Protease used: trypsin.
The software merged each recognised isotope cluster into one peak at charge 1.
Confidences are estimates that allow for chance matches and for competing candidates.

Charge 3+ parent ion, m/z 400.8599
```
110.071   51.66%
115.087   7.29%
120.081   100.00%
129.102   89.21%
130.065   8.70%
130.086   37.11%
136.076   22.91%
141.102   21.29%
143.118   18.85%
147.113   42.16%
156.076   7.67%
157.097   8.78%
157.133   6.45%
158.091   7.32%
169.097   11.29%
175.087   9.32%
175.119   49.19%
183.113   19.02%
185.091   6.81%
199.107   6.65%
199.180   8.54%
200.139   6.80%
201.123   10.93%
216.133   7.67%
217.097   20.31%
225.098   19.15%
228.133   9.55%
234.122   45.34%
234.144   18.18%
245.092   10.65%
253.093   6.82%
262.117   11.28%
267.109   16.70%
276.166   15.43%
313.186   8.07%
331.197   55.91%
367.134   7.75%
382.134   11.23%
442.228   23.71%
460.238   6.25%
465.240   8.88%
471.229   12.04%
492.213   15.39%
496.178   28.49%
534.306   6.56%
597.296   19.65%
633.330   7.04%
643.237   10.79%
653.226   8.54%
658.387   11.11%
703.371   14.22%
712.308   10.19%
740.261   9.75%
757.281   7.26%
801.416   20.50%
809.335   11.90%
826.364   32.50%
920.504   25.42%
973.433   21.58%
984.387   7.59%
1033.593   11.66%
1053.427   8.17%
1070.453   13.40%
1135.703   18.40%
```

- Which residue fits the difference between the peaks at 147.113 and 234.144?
  The residue mass of serine (S) is 87.032, which matches the gap of 87.031.

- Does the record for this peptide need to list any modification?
  Modifications to report: none.

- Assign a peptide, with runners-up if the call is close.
  INFNDHEPSK (0.99)

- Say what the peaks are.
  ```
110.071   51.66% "imm(H)"
115.087   7.29% "?"
120.081   100.00% "imm(F)"
129.102   89.21% "y1-H2O"
130.065   8.70% "?"
130.086   37.11% "y1-NH3"
136.076   22.91% "?"
141.102   21.29% "?"
143.118   18.85% "?"
147.113   42.16% "y1"
156.076   7.67% "?"
157.097   8.78% "y3-H2O++"
157.133   6.45% "?"
158.091   7.32% "?"
169.097   11.29% "?"
175.087   9.32% "?"
175.119   49.19% "?"
183.113   19.02% "?"
185.091   6.81% "internal-PS"
199.107   6.65% "?"
199.180   8.54% "?"
200.139   6.80% "a2"
201.123   10.93% "?"
216.133   7.67% "y2-H2O"
217.097   20.31% "?"
225.098   19.15% "internal-DH-CO"
228.133   9.55% "b2"
234.122   45.34% "internal-NF-CO"
234.144   18.18% "y2"
245.092   10.65% "?"
253.093   6.82% "internal-DH"
262.117   11.28% "internal-NF"
267.109   16.70% "internal-HE"
276.166   15.43% "?"
313.186   8.07% "y3-H2O"
331.197   55.91% "y3"
367.134   7.75% "internal-NDH"
382.134   11.23% "internal-DHE"
442.228   23.71% "y4-H2O"
460.238   6.25% "y4"
465.240   8.88% "?"
471.229   12.04% "b4-H2O"
492.213   15.39% "?"
496.178   28.49% "internal-NDHE"
534.306   6.56% "?"
597.296   19.65% "y5"
633.330   7.04% "?"
643.237   10.79% "?"
653.226   8.54% "?"
658.387   11.11% "?"
703.371   14.22% "?"
712.308   10.19% "?"
740.261   9.75% "?"
757.281   7.26% "?"
801.416   20.50% "?"
809.335   11.90% "y7-NH3"
826.364   32.50% "y7"
920.504   25.42% "?"
973.433   21.58% "y8"
984.387   7.59% "?"
1033.593   11.66% "?"
1053.427   8.17% "?"
1070.453   13.40% "y9-NH3"
1135.703   18.40% "?"
```

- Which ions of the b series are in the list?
  b2.

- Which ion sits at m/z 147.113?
  That peak, m/z 147.113, is y1: the last residue (K), charge 1+.

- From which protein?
  Germ cell nuclear acidic protein-like (LOC118280799, A0A9R0DY15, Spodoptera frugiperda), residues 84 to 93.